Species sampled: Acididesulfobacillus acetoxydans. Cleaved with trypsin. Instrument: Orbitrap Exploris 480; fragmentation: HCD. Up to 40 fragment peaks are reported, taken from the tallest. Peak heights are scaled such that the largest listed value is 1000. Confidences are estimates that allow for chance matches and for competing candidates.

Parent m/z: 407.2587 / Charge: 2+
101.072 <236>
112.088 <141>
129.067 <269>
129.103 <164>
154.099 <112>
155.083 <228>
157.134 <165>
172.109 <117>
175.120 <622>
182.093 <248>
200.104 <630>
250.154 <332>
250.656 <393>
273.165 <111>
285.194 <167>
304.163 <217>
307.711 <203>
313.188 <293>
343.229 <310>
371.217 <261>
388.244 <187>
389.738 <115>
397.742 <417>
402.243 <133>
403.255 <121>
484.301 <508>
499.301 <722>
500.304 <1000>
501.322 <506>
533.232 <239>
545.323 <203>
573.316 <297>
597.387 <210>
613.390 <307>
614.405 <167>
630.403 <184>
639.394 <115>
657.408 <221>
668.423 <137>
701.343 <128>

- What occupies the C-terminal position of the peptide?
  The residue is arginine (R).

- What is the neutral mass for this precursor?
  Multiplying (m/z − 1.00728) by 2 gives a neutral mass of 812.503 Da.

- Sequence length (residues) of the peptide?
  Residues: 8.

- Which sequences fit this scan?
  GAAIIGRR, 0.98

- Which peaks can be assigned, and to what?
  101.072 → a2
112.088 → imm R-NH3
129.067 → b2
172.109 → a3
175.120 → y1
182.093 → b3-H2O
200.104 → b3
285.194 → a4
307.711 → y5 2+
313.188 → b4
343.229 → y6 2+
371.217 → y3-NH3
388.244 → y3
484.301 → y4-NH3
597.387 → y5-NH3
639.394 → b7
668.423 → y6-NH3

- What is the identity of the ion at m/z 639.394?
  The m/z 639.394 peak is b7, meaning the first 7 residues (GAAIIGR), charge 1+.

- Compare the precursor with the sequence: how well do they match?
  The calculated m/z comes out at 407.2563, for an error of +5.9 ppm.

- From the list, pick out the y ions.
  y1, y3, y5 and y6.

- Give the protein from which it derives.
  3-phosphoshikimate 1-carboxyvinyltransferase (aroA, A0A8S0W8S4), residues 135 to 142.